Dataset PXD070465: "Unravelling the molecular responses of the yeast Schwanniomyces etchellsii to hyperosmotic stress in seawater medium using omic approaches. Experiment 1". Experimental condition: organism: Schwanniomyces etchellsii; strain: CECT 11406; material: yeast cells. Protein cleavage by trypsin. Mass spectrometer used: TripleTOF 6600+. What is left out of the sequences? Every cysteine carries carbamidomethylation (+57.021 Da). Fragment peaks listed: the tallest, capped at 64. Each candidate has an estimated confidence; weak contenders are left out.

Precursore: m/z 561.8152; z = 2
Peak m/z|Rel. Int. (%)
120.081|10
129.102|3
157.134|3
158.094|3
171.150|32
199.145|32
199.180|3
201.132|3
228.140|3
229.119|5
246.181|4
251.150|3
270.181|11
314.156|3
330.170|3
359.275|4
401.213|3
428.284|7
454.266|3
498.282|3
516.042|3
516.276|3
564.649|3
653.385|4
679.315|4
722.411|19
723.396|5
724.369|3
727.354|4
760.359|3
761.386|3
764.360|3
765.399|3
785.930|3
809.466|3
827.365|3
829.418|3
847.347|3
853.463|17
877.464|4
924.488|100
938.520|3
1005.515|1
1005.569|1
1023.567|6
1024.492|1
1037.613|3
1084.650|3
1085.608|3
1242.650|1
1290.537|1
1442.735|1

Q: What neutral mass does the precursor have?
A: The calculation (m/z − 1.00728) × 2 returns 1121.616 Da.

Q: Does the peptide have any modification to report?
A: No.

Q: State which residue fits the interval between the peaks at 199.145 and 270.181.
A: Taking the difference yields 71.036, in agreement with alanine (A), residue mass 71.037.

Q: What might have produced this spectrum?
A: {"VVAMSEFLVK": "99%"}

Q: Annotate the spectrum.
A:
120.081 → immonium F
129.102 → y1-18
171.150 → a2
199.145 → b2
246.181 → y2
270.181 → b3
722.411 → y6
764.360 → b7
853.463 → y7
877.464 → b8
924.488 → y8
1023.567 → y9

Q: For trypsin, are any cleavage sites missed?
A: Zero missed sites.

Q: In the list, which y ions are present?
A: y2, y6, y7, y8 and y9.